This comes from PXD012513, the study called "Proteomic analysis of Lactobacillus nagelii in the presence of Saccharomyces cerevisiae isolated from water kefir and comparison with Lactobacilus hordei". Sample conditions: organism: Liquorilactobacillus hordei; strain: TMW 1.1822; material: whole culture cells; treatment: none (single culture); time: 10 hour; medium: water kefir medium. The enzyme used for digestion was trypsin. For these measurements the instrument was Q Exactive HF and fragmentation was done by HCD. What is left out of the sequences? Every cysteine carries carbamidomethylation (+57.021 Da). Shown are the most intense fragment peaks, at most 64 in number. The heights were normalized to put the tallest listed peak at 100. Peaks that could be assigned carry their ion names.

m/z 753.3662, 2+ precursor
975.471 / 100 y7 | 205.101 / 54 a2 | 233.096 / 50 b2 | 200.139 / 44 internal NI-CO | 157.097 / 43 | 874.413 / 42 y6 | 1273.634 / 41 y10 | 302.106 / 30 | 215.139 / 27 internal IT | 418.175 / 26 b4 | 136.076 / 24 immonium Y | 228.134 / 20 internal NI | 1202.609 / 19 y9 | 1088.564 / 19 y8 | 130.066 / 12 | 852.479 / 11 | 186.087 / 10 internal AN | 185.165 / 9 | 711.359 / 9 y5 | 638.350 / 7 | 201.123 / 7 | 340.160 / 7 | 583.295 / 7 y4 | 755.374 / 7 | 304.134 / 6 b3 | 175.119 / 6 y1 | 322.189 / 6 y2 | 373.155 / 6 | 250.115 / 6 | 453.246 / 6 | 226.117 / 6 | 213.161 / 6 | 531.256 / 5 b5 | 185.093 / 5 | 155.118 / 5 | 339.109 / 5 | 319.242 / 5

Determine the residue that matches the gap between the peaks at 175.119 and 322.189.
For a gap of 147.070, the match is phenylalanine (F), with residue mass 147.068.

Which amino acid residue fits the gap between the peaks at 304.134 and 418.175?
Between the peaks lies a gap of 114.041, matching asparagine (N), for which the residue mass is 114.043.

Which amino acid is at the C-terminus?
It is arginine (R).

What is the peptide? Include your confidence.
TMANITYQNFFR
How sure: high

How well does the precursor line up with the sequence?
That is an error of +3.0 ppm, since the calculated m/z is 753.3639.

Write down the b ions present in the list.
b2, b3, b4 and b5.

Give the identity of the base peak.
The peak at m/z 975.471 comes from y7, that is, the last 7 residues (TYQNFFR), charge 1+.

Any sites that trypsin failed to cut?
Zero.